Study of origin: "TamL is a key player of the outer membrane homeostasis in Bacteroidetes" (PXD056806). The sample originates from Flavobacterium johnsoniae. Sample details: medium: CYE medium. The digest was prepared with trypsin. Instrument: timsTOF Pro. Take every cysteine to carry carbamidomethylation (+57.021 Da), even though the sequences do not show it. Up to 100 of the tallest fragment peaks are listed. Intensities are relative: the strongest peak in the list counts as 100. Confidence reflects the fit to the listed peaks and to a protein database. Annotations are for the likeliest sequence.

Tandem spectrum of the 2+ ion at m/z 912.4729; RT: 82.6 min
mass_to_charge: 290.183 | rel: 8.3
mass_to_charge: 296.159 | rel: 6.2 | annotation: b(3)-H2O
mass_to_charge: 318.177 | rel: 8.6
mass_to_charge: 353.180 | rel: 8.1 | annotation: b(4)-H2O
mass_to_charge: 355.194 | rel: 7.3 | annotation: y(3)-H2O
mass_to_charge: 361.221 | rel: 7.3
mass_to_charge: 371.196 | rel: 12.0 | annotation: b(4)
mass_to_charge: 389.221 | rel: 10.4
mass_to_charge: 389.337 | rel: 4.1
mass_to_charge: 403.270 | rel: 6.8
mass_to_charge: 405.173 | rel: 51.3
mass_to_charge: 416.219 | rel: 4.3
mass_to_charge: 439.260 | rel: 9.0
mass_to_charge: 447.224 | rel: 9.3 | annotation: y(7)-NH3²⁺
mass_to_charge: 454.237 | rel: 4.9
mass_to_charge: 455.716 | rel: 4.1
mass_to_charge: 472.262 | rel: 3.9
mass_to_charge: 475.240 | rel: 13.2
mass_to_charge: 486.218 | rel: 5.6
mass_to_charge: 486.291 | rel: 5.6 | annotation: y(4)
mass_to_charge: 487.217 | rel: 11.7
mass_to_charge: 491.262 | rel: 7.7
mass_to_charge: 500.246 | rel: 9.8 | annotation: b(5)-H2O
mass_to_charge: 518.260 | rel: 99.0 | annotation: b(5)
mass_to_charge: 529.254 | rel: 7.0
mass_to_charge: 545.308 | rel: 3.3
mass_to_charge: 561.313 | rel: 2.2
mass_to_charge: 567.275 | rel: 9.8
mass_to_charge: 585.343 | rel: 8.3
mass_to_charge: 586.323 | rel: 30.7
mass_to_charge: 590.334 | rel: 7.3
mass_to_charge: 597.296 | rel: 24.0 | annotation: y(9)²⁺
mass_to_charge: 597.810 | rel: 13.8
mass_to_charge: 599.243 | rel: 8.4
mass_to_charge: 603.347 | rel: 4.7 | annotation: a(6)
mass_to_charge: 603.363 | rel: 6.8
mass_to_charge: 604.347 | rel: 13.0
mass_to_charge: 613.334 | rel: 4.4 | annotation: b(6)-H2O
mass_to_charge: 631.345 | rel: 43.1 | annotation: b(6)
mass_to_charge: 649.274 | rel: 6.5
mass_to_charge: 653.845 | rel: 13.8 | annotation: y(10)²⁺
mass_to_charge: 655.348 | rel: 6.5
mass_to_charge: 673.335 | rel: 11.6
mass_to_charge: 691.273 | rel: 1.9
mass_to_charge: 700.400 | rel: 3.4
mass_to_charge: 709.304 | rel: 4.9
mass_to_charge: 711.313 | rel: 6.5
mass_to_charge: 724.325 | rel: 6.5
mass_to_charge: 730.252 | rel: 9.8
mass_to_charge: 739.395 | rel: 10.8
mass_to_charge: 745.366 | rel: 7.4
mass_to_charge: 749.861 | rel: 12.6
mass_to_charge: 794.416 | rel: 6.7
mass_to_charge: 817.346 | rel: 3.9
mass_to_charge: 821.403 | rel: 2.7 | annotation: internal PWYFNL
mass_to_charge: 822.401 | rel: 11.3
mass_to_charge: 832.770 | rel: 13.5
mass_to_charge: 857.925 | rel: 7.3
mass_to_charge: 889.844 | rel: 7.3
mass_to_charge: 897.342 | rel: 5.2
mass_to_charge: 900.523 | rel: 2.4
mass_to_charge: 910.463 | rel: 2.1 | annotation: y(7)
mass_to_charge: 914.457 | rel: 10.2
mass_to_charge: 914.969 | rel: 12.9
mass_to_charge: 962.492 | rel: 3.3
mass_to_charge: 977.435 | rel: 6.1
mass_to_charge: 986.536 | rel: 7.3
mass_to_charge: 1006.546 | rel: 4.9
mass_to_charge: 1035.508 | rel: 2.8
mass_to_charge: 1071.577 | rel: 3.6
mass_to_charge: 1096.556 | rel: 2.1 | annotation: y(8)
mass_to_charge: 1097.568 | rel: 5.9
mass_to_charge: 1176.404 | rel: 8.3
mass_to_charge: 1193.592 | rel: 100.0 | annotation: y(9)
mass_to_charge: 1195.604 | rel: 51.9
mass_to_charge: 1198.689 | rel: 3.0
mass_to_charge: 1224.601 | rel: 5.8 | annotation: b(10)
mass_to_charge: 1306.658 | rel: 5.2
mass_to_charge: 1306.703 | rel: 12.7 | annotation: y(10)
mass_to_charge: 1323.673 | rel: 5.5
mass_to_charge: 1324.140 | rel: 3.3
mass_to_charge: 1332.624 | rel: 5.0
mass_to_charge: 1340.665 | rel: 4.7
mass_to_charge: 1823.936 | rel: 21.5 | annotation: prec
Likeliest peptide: EAIGFIPWYFNLPEK
P(correct): 0.99
Other contenders: none close
Molecular formula: C91H126N18O22
Error: +1.0 ppm
Cleavages seen: 7 of 14
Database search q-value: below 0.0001
From protein: Glycoside hydrolase (BKM63_19740, A0A1J7BND2)
Residues: 302-316
Measured neutral mass: 1822.931 Da